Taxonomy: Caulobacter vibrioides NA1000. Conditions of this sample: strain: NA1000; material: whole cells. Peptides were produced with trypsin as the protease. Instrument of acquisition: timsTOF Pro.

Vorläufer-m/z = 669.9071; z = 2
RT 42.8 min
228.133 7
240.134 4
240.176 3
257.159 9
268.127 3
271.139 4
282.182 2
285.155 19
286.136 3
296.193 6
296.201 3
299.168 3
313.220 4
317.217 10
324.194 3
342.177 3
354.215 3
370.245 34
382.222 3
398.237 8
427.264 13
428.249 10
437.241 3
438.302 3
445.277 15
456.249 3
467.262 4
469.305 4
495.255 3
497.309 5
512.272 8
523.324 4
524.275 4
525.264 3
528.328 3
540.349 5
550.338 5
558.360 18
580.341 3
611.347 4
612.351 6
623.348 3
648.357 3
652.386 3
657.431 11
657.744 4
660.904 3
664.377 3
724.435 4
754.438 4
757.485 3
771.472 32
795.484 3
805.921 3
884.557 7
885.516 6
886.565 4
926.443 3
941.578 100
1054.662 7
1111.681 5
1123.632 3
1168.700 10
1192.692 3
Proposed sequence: GLGGIGLNVIQGLK, about even; else GLGGIGLNVLQGLK, about even
Observed mass: 1337.800 Da
Ions assigned (best match): 228.13 (b3) | 257.16 (a4) | 285.16 (b4) | 299.17 (internal IQG) | 317.22 (y3) | 370.25 (a5) | 398.24 (b5) | 427.26 (y4-18) | 428.25 (y4-17) | 445.28 (y4) | 550.34 (b7-18) | 558.36 (y5) | 657.43 (y6) | 660.90 (precursor-18^2+) | 664.38 (b8-18) | 754.44 (y7-17) | 771.47 (y7) | 884.56 (y8) | 941.58 (y9) | 1054.66 (y10) | 1111.68 (y11) | 1168.70 (y12) | 1192.69 (b13)